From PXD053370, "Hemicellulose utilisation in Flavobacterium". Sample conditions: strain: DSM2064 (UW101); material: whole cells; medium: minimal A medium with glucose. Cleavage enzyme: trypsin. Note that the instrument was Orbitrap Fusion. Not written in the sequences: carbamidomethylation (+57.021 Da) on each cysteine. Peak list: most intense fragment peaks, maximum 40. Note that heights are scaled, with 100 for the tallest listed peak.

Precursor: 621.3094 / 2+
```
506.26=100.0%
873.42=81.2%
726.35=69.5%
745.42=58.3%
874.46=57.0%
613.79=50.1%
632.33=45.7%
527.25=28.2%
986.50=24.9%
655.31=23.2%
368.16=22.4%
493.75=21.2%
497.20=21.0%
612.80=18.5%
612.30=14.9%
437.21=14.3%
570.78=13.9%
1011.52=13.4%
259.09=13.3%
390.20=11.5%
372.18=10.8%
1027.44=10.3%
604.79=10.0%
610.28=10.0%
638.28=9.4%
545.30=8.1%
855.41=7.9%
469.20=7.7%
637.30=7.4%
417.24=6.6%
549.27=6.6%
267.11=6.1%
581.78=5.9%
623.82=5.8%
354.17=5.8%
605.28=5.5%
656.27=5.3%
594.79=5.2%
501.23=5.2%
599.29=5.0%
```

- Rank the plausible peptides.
  1. TEHELSQELR: 99%

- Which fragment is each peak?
  368.16 b3
417.24 y3
469.20 b8-NH3++
497.20 b4
506.26 y8++
545.30 y4
570.78 y9++
610.28 b5
612.30 prec-H2O++
612.80 prec-H2O++ isotope
632.33 y5
745.42 y6
874.46 y7
1011.52 y8